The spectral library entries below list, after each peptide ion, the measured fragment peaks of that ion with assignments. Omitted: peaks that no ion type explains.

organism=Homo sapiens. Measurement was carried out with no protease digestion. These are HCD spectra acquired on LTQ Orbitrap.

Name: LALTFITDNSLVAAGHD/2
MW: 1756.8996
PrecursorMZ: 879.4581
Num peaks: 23
110.071 25 immonium H
120.080 43 immonium F
157.133 20 a2
185.127 62 b2
215.138 27 internal LT
249.122 25 internal TF
271.102 23 y2
328.123 35 y3
344.195 34 internal LTF-H2O
362.205 22 internal LTF
381.247 24 b4-H2O
399.161 34 y4
433.242 18 internal ALTF
470.198 59 y5
528.316 25 b5-H2O
569.266 28 y6
769.378 18 y8
883.418 21 y9
998.448 19 y10
1099.498 100 y11
1212.578 49 y12
1359.650 31 y13
1460.703 17 y14
Assignment confidence: almost certain, 99%

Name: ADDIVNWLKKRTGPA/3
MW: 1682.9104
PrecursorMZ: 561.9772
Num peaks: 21
159.076 27 a2
159.091 6 immonium W
187.071 34 b2
187.107 7 y2
201.122 11 internal DI-CO
229.117 7 internal DI
302.097 29 b3
501.275 8 y5
528.817 7 y9++
585.838 33 y10++
626.859 7 y11-NH3++
629.371 18 y6
635.373 85 y11++
691.914 38 y12++
740.916 11 y13-NH3++
749.427 100 y13++
798.432 7 y14-NH3++
806.941 61 y14++
870.548 12 y8
1056.628 9 y9
1170.668 6 y10
Assignment confidence: almost certain, 99%